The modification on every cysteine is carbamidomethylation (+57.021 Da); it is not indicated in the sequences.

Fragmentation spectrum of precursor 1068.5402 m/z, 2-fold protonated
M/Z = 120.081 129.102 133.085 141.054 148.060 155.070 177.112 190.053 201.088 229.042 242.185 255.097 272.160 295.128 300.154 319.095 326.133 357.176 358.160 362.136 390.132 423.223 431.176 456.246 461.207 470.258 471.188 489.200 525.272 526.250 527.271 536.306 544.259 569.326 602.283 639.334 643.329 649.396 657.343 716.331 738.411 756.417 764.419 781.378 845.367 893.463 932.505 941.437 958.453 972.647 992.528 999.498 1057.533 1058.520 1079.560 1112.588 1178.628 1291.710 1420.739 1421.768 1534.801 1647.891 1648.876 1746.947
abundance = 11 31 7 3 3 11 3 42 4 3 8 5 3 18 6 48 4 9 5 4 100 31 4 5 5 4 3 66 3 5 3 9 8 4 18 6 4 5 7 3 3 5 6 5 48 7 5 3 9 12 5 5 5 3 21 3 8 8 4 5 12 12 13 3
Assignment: [+42.0106]-M[+15.9949]EAVLNELVSVEDLLKFE 99%
Elemental formula: C95H154N20O33S; Calculated monoisotopic mass: 2135.0708 Da; Precursor mass error: -2.3 ppm; Share of listed intensity explained: 76%; Bonds covered: 17 of 17; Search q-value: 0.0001; From protein: Mitochondrial fission 1 protein (FIS1, Q9Y3D6); Protein positions: 1-18; Species: Homo sapiens; Observed mass: 2135.066 Da; Residues the ladder does not order: none
Peaks accounted for:
| m/z | ion |
|---|---|
| 148.060 | y1 |
| 295.128 | y2 |
| 423.223 | y3 |
| 536.306 | y4 |
| 649.396 | y5 |
| 764.419 | y6 |
| 893.463 | y7 |
| 992.528 | y8 |
| 1079.560 | y9 |
| 1178.628 | y10 |
| 1291.710 | y11 |
| 1534.801 | y13 |
| 1647.891 | y14 |
| 1746.947 | y15 |
| 190.053 | b1 |
| 319.095 | b2 |
| 390.132 | b3 |
| 489.200 | b4 |
| 602.283 | b5 |
| 716.331 | b6 |
| 845.367 | b7 |
| 958.453 | b8 |
| 255.097 | b2-CH4SO |
| 326.133 | b3-CH4SO |
| 471.188 | b4-H2O |
| 362.136 | a3 |
| 461.207 | a4 |
| 201.088 | int EA |
| 242.185 | int LK |
| 300.154 | int EAV |
| 357.176 | int LNE |
| 358.160 | int EDL |
| 431.176 | int SVED |
| 456.246 | int VLNE |
| 470.258 | int LNEL |
| 120.081 | immonium F |

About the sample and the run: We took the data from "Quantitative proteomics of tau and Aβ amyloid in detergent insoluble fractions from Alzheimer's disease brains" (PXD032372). Sample origin: Homo sapiens. Recorded for this sample: material: frontal cortex; clinical group: Alzheimer's disease. Cleaved with Lys-N. How were the spectra acquired? On Orbitrap Eclipse, using HCD.